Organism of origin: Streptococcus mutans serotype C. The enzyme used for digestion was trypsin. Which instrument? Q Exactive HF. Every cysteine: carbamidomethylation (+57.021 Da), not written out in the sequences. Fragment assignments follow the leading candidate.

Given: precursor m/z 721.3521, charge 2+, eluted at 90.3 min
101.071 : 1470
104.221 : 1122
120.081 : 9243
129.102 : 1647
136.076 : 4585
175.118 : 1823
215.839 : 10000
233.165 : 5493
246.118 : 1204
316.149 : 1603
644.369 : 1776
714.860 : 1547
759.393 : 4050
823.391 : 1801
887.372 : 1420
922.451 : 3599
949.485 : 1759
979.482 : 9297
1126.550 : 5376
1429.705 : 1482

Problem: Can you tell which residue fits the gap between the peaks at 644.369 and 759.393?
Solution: A difference of 115.024 is observed; it matches aspartate (D), residue mass 115.027.

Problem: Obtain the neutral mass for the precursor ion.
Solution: The m/z less the proton mass (1.00728), all multiplied by 2, is 1440.690 Da.

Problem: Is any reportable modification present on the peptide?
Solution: None.

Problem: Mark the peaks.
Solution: y1 +R 175.12; y6 644.37; y7 +D 759.39; y9 +GY 979.48; y10 +F 1126.55; b3 +SDI 316.15; immonium F 120.08; immonium Y 136.08

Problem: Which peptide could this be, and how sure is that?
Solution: SDIFGYDLVAGER
P(correct): 0.99

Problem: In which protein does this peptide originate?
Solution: ParB/RepB/Spo0J family partition protein (IGS65_007605, A0AAX1K1B7), residues 51 to 63.

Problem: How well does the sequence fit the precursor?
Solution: From the calculated m/z, 721.3515, an error of +0.8 ppm follows.

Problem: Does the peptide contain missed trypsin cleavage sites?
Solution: No site was missed.